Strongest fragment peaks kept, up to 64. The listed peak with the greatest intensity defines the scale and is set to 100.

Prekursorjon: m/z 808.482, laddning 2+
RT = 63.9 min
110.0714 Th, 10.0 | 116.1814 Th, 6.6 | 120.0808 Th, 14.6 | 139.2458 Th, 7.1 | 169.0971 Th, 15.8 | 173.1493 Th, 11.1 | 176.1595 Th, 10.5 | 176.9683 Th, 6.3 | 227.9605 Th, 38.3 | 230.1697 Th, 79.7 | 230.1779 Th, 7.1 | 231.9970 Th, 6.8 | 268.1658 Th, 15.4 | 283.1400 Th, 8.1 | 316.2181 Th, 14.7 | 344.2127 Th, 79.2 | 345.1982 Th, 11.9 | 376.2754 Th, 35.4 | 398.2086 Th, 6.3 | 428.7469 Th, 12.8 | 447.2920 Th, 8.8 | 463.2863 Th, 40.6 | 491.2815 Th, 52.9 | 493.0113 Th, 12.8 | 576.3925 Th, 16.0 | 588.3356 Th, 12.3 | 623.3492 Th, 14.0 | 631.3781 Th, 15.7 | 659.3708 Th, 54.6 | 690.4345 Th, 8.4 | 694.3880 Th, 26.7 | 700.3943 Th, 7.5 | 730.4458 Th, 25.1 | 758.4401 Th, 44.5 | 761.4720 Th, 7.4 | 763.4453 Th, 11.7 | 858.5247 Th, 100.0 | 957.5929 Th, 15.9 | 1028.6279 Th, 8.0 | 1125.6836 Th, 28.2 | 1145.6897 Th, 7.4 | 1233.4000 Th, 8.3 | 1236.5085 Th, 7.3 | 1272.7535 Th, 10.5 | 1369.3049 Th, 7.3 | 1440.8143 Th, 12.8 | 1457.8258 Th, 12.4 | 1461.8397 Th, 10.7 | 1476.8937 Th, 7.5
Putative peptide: (+229.16)-NFPAVPANSLK(+229.16) [near certain]
Calculated monoisotopic mass: 1614.9499 Da; Intensity explained: 71%; Bonds covered: 9 of 10; Residues the ladder does not order: S9-L10
Identified fragments: {"imm F": 120.08, "internal PA": 169.10, "whole tag": 230.17, "internal PAV": 268.17, "internal PAN": 283.14, "a1": 316.22, "b1": 344.21, "y1": 376.28, "a2": 463.29, "b2": 491.28, "y3": 576.39, "b3": 588.34, "a4": 631.38, "b4": 659.37, "y4": 690.43, "a5": 730.45, "b5": 758.44, "y5": 761.47, "y6": 858.52, "y7": 957.59, "y8": 1028.63, "y9": 1125.68, "y10": 1272.75}

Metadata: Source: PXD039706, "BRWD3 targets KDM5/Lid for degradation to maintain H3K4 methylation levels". The sample originates from Drosophila melanogaster. Conditions of this sample: material: embryos; time: 18-24 h after egg laying; extract: anti-HA immunoprecipitation; mixed conditions: BRWD3-HA IP and Oregon-R control IP, 3 replicates each. Digestion protease: trypsin. Recorded with HCD fragmentation (instrument: Orbitrap Fusion).